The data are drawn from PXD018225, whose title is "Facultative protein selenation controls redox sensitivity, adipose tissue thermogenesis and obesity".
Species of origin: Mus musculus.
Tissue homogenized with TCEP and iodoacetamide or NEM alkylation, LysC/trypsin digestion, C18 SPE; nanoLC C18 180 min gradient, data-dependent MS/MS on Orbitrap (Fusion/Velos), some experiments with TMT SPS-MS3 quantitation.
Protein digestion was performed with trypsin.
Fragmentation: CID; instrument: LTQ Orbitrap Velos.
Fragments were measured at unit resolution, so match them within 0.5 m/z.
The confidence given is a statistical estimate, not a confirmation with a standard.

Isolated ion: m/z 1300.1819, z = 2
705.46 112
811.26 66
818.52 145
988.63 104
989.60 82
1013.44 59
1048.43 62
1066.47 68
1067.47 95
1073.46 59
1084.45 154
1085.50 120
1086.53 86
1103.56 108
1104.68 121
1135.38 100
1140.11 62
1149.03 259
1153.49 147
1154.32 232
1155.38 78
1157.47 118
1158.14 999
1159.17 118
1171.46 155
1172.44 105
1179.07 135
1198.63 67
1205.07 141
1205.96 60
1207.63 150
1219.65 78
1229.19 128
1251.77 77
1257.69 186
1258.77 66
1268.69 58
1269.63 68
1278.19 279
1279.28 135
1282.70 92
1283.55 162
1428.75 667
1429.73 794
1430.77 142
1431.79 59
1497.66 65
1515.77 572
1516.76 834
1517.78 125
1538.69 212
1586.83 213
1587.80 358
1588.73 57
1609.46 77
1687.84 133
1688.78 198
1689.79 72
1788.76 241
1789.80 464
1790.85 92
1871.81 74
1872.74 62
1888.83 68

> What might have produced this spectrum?
#1 GEVPC(+125.05)TVTTASPLDDAVLSELK(+229.16) (99%)

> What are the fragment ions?
| m/z | ion |
|---|---|
| 705.46 | y4+ |
| 811.26 | b7+ |
| 818.52 | y5+ |
| 988.63 | y7+ |
| 989.60 | y7+ isotope |
| 1013.44 | b9+ |
| 1066.47 | b10-H2O+ |
| 1084.45 | b10+ |
| 1085.50 | b10+ isotope |
| 1103.56 | y8+ |
| 1153.49 | b11-H2O+ |
| 1157.47 | y19++ |
| 1171.46 | b11+ |
| 1172.44 | b11+ isotope |
| 1268.69 | b12+ |
| 1428.75 | y11+ |
| 1497.66 | y12-H2O+ |
| 1515.77 | y12+ |
| 1586.83 | y13+ |
| 1687.84 | y14+ |